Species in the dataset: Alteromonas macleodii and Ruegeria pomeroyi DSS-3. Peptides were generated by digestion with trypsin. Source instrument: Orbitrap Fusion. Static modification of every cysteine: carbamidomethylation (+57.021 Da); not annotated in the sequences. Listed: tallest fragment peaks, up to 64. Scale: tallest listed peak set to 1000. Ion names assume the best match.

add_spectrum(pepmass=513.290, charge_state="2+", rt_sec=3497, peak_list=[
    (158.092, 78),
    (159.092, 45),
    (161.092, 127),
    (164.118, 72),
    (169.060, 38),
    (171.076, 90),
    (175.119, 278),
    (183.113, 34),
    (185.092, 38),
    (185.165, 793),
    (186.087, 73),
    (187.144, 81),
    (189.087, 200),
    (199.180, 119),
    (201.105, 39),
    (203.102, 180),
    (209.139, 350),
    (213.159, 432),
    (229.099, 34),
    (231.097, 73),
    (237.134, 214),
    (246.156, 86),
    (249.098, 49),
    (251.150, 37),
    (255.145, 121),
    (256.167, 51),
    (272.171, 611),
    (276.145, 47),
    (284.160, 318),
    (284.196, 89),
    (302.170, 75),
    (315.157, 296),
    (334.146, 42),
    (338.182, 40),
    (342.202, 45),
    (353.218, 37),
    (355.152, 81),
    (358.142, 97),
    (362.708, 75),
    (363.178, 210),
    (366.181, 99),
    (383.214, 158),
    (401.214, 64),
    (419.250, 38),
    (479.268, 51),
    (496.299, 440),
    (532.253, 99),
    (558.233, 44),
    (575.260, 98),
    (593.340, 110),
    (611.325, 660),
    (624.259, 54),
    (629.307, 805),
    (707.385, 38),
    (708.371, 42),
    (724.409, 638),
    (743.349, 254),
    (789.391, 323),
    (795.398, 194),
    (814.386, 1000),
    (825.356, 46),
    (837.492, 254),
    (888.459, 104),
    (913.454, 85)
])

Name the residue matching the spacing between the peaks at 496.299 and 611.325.
The observed gap, 115.026, agrees with the residue mass of aspartate (D), 115.027.

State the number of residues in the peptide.
A total of 9 residues.

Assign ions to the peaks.
175.12 [y1 +R], 246.16 [y2 +A], 383.21 [y3 +H], 496.30 [y4 +I], 611.33 [y5 +D], 724.41 [y6 +I], 362.71 [y6(2+)], 837.49 [y7 +I], 419.25 [y7(2+)], 189.09 [b2 +ST], 302.17 [b3 +I], 158.09 [y1-NH3], 479.27 [y4-NH3], 707.39 [y6-NH3], 171.08 [b2-H2O], 284.16 [b3-H2O], 161.09 [a2], 342.20 [internal IID]

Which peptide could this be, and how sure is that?
#1 STIIDIHAR (confidence 0.99)
Looks chimeric with: LVANPMEPR, charge 2, m/z 513.77; its peaks: 213.16 [b2], 272.17 [y2], 284.20 [b3], 401.21 [y3], 532.25 [y4], 629.31 [y5], 743.35 [y6], 814.39 [y7], 913.45 [y8]